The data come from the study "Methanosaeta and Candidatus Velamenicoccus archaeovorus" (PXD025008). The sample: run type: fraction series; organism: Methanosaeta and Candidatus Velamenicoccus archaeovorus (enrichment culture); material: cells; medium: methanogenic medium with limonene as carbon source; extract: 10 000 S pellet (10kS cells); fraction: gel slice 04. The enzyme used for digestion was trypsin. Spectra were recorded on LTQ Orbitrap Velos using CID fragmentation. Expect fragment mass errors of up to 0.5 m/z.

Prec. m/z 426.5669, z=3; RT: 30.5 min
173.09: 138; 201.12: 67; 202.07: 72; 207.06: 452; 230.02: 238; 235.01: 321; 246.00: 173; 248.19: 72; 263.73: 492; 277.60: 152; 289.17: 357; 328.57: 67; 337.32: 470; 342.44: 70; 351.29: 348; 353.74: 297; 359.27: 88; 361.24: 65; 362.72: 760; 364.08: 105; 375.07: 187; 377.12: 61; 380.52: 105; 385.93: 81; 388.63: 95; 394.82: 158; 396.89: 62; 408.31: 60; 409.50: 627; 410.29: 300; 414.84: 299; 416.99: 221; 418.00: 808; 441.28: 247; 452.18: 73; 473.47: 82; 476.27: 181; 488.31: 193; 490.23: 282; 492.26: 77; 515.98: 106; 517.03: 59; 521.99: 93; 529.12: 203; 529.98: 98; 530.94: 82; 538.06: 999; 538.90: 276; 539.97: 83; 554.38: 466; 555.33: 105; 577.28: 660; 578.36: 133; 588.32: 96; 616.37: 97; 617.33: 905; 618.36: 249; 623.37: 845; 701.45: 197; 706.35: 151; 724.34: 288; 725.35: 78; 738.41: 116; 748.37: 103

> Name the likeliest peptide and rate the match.
AKQLLFSDEAR, probability 0.99

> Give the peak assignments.
y3 375.07
y4 490.23
y5 577.28
y5++ 289.17
y6 724.34
y6++ 362.72
b4 441.28
b5 554.38
b5++ 277.60
b6 701.45
b6++ 351.29
b7++ 394.82
b8++ 452.18
b7-H2O++ 385.93
b5 isotope 555.33
y5 isotope 578.36
y6 isotope 725.35

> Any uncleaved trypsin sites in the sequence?
Number missed: 1, directly after K2.

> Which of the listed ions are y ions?
y3, y4, y5 and y6.

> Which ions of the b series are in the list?
b4, b5, b6, b7 and b8.

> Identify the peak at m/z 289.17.
m/z 289.17 is labelled y5++, which refers to the last 5 residues (SDEAR), charge 2+.